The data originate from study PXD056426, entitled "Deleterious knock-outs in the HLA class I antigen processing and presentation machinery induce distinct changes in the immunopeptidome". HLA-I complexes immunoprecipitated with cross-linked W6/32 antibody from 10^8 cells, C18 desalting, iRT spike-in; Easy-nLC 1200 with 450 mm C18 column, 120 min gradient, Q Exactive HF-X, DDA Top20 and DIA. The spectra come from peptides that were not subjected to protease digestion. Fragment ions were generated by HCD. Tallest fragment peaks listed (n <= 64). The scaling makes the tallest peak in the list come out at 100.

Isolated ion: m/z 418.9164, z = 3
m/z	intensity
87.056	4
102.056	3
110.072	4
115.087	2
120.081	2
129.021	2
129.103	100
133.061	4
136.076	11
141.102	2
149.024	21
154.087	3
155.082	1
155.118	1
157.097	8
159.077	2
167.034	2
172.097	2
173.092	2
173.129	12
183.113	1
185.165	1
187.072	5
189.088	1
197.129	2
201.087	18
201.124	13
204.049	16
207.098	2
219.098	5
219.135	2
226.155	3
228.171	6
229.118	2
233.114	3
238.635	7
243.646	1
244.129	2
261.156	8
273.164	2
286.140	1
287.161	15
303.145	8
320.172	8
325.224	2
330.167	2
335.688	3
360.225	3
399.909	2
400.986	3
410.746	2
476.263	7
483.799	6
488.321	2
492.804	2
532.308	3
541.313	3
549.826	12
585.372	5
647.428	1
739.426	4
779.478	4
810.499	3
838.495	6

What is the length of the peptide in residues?
The peptide has 11 residues.

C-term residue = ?
Asparagine (N)

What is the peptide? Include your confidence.
GVYRPPPKVKN (99%)

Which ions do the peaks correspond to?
{"y1 +N": 133.061, "y2 +K": 261.156, "y3 +V": 360.225, "y4 +K": 488.321, "y5 +P": 585.372, "y7 +PP": 779.478, "y9^2+ +YR": 549.826, "y10^3+ +V": 399.909, "b2 +GV": 157.097, "b4 +YR": 476.263, "b4^2+": 238.635, "b5^2+ +P": 287.161, "b6^2+ +P": 335.688, "y2-NH3": 244.129, "y9-NH3^2+": 541.313, "a2": 129.103, "internal PK": 226.155, "internal KV": 228.171, "internal YR": 320.172, "internal PKV": 325.224, "internal PPPKVK": 647.428, "imm. N": 87.056, "imm. Y": 136.076}